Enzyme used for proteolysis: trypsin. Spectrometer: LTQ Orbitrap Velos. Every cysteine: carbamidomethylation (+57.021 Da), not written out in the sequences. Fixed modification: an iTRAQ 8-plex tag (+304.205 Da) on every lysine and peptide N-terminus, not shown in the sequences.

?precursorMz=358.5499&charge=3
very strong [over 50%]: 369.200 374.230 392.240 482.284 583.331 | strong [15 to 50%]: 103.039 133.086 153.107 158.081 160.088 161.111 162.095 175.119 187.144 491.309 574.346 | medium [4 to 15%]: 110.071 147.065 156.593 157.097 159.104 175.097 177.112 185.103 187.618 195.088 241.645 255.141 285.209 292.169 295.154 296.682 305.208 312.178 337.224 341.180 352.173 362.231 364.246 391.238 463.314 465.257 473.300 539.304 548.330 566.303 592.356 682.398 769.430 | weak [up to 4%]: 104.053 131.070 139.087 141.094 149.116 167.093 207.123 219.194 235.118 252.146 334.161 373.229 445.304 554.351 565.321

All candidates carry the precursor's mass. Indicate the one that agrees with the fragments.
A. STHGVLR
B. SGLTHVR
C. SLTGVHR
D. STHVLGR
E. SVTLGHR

Answer: E

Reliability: 0.99
Matched peaks:
369.200	y3
392.240	b1
583.331	y5
482.284	y4
491.309	b2
175.119	y1
574.346	b3-H2O
592.356	b3
473.300	b2-H2O
463.314	a2
352.173	y3-NH3
312.178	y2
195.088	internal GH
295.154	y2-NH3
110.071	imm H
241.645	y4++
566.303	y5-NH3
682.398	y6
465.257	y4-NH3
185.103	y3++
364.246	a1
156.593	y2++
292.169	y5++
565.321	y5-H2O
167.093	internal GH-CO